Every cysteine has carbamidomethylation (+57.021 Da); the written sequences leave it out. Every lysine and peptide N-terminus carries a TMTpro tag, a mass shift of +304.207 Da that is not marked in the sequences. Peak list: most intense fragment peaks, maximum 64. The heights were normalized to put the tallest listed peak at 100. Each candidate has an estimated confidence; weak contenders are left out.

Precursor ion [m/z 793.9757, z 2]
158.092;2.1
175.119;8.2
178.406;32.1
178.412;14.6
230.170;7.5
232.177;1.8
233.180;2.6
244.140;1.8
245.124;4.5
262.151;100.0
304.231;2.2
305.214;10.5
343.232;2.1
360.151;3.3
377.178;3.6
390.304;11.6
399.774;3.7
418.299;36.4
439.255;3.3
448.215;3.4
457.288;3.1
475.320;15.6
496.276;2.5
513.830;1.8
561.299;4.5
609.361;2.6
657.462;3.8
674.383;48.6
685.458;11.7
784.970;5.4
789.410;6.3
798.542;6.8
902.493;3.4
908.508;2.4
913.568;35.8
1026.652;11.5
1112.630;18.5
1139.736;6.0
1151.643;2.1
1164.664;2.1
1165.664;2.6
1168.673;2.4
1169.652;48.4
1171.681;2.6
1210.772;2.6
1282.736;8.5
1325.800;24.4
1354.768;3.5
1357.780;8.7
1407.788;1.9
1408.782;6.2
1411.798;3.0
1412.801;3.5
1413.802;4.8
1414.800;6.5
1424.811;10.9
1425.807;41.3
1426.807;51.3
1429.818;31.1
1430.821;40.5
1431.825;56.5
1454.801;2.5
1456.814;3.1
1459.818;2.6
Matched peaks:
m/z 175.119: y1 +R
m/z 262.151: y2 +S
m/z 377.178: y3 +D
m/z 448.215: y4 +A
m/z 561.299: y5 +L
m/z 674.383: y6 +I
m/z 789.410: y7 +D
m/z 902.493: y8 +L
m/z 1112.630: y10 +PL
m/z 1169.652: y11 +G
m/z 418.299: b1 +L
m/z 475.320: b2 +G
m/z 685.458: b4 +PL
m/z 798.542: b5 +L
m/z 913.568: b6 +D
m/z 1026.652: b7 +I
m/z 1139.736: b8 +L
m/z 1210.772: b9 +A
m/z 1325.800: b10 +D
m/z 158.092: y1-17
m/z 244.140: y2-18
m/z 245.124: y2-17
m/z 360.151: y3-17
m/z 1151.643: y11-18
m/z 390.304: a1
m/z 657.462: a4
m/z 784.970: prec-18(2+)
m/z 439.255: internal PLLD
m/z 305.214: cleaved tag
Proposed sequence: LGPLLDILADSR
Match confidence: secure
Lower-ranked matches: none found
PTMs: only the fixed ones
Molecular formula: C65[13C]7H124N16[15N]2O21
Bond coverage: 10 of 11
Protein's organism: Homo sapiens
Residues the ladder does not order: P3-L4

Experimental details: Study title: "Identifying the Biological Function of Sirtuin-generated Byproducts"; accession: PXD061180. The sample derives from Homo sapiens. Conditions of this sample: strain: HCT116; material: cell lysate; extract: soluble fraction after 48-58 °C heat gradient; multiplexed treatments: water control, O-acetyl-ADP-ribose, ADP-ribose, nicotinamide, NAD, AMP (1 mM each). The protein sample was treated with trypsin for digestion. Mass spectrometer: Orbitrap Fusion Lumos. Fragmentation method: HCD.